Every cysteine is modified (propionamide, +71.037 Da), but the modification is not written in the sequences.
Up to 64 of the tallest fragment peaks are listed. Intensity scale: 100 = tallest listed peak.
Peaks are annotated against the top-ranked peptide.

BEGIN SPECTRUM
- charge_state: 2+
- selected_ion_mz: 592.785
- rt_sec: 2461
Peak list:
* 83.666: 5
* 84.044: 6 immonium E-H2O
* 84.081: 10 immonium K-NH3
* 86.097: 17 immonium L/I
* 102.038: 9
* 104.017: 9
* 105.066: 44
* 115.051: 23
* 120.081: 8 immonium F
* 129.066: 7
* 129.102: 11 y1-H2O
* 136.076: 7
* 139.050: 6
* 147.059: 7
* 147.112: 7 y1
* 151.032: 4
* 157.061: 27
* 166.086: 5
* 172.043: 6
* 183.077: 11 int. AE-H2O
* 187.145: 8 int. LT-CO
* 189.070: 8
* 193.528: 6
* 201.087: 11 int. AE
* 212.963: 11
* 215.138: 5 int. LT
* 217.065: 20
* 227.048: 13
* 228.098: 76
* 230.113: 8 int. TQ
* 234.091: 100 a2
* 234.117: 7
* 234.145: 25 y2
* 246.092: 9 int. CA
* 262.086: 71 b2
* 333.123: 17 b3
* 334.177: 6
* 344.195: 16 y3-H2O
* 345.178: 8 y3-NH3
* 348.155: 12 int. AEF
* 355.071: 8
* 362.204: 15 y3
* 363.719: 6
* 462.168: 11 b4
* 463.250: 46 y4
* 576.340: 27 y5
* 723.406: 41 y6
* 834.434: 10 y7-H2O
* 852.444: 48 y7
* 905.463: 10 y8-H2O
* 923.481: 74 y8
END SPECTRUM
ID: SCAEFLTQSK - 0.99
Molecular formula: C50H81N13O18S; Calculated monoisotopic mass: 1183.5543 Da; Matched intensity: 67%; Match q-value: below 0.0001; Protein match: ATP synthase peripheral stalk subunit d, mitochondrial (ATP5PD, P13620); Residues: 100-109

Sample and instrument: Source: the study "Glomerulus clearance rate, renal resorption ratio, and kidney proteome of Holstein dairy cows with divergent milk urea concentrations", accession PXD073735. Species of origin: Bos taurus. Proteins were subjected to digestion with trypsin. What were the spectra measured on? Q Exactive HF.